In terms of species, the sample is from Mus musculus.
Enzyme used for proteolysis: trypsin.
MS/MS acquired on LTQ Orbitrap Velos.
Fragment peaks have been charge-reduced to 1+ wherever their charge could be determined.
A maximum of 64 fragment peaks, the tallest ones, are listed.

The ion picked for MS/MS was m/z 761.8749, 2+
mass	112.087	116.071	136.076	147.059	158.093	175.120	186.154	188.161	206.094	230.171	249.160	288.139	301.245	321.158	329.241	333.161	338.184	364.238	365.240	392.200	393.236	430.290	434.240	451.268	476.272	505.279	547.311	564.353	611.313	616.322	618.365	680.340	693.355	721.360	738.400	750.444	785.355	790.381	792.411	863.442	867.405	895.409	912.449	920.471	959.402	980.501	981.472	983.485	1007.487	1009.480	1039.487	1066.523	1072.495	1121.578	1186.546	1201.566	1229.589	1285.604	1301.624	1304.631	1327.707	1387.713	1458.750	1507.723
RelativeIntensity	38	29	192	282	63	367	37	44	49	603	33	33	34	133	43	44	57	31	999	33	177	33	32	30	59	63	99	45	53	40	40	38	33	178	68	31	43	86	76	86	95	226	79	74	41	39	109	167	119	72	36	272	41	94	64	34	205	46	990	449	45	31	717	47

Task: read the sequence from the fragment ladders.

For precursor m/z 761.8749 and charge 2+: neutral mass 1521.735 Da.

y ions, from the C-terminus, starting at water plus a proton (19.018):
y1 175.120: +156.102 = R
y2 338.184: +163.064 = Y
y3 451.268: +113.084 = L/I
y4 564.353: +113.085 = L/I
y5 738.400: +174.047 = C(+71.04)
y6 912.449: +174.049 = C(+71.04)
y7 983.485: +71.036 = A
What remains between the final y ion and the whole peptide (MH+)? 539.26 = a gap that may be M(+15.99) + Y, after taking off the terminal +229.16 (this step gives no order)

b series, N-terminal end first, starting from the mass of a proton (1.007):
b1 393.236: +392.229 = Y with the terminal +229.16
b3 611.313: +218.077 = a gap that may be A + M(+15.99), or M + S (this step gives no order)
b4 785.355: +174.042 = C(+71.04)
b5 959.402: +174.047 = C(+71.04)
b6 1072.495: +113.093 = L/I
Step from the final b ion to the whole peptide (MH+ - H2O): 432.24 = residues not identified by this step

Across the two ladders, b 393.236 to the complement of y 983.485: 147.03 = M(+15.99)

The matched peptide reads [+229.1629]-YM[+15.9949]AC[+71.0371]C[+71.0371]LLYR and has a calculated mass of 1521.735 Da. These steps cannot tell L from I.

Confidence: 99%
Peaks accounted for:
- 365.240: a1
- 230.171: intact tag
- 175.120: y1
- 1066.523: y8-CH4SO
- 895.409: b5-CH4SO
- 136.076: imm(Y)
- 721.360: b4-CH4SO
- 393.236: b1
- 983.485: y7
- 321.158: y2-NH3
- 547.311: b3-CH4SO
- 1121.578: b7-CH4SO
- 912.449: y6
- 738.400: y5
- 158.093: y1-NH3
- 476.272: b2-CH4SO
- 338.184: y2
- 611.313: b3
- 564.353: y4
- 785.355: b4
- 959.402: b5
- 1072.495: b6
- 112.087: imm(R-NH3)
- 434.240: y3-NH3
- 451.268: y3